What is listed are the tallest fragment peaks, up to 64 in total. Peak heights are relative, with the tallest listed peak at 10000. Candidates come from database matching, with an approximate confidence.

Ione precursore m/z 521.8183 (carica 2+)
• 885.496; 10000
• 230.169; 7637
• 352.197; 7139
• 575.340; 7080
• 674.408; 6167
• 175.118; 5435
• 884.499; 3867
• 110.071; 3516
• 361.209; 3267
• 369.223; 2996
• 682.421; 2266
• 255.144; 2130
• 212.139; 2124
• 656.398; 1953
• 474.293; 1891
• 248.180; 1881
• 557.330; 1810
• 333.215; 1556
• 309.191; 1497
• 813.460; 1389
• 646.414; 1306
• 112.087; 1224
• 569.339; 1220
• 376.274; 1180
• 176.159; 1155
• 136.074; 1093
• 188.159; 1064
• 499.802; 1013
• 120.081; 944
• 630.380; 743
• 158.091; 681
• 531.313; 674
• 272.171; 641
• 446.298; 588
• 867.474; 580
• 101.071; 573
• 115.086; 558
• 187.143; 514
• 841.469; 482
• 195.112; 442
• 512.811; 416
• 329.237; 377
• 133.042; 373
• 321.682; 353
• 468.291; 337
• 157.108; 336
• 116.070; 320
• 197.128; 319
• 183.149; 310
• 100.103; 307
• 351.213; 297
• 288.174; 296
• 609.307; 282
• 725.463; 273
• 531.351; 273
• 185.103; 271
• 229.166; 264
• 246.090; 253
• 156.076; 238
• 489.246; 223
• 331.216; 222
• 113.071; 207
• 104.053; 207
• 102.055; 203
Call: (+229.16)-MITVPPR [very high, 99%]
Mods: a TMT 6/10/11-plex tag on the N-terminus; Formula: C44[13C]4H84N11[15N]O11S; Share of listed intensity explained: 60%; Cleavages seen: 6 of 6; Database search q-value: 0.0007; Protein match: Major vault protein (NEMVEDRAFT_v1g190506, A7SJL4); Taxon: Nematostella vectensis; Observed mass: 1041.622 Da; Order not shown by the fragments: none
Explained peaks:
104.053: imm M
112.087: imm R-NH3
157.108: y1-H2O
158.091: y1-NH3
175.118: y1
195.112: PP internal
197.128: VP internal
230.169: cleaved tag
255.144: y2-NH3
272.171: y2
333.215: a1
351.213: y3-H2O
352.197: y3-NH3
361.209: b1
369.223: y3
446.298: a2
468.291: y4
474.293: b2
512.811: parent-H2O++
557.330: b3-H2O
569.339: y5
575.340: b3
646.414: a4
656.398: b4-H2O
674.408: b4
682.421: y6

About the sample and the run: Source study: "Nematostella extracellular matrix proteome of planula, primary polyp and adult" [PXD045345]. Source organism: Nematostella vectensis. Recorded for this sample: material: decellularized mesoglea (extracellular matrix). The protein sample was treated with trypsin for digestion. Analysis was carried out on Q Exactive.